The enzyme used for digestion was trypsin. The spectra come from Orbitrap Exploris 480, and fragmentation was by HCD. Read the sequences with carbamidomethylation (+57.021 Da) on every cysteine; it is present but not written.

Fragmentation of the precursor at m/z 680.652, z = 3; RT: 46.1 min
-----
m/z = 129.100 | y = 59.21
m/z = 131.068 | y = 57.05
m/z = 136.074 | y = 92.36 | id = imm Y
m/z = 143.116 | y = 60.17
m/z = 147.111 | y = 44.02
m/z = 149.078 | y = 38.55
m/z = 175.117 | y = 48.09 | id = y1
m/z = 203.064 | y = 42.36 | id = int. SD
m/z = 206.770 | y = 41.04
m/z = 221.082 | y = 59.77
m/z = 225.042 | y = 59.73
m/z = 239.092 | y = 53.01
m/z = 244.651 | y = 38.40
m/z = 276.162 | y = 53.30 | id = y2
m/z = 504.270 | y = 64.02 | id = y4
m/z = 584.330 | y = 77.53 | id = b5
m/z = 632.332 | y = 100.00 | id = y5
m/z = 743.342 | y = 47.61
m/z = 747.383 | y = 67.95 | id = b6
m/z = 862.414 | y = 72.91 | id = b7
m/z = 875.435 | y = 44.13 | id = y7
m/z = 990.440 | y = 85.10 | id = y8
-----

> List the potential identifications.
WRGLAYDTSDDQQDITR
Conf.: 99%

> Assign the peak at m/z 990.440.
For m/z 990.440, the assignment is y8: the last 8 residues (DDQQDITR), charge 1+.

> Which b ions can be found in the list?
b5, b6 and b7.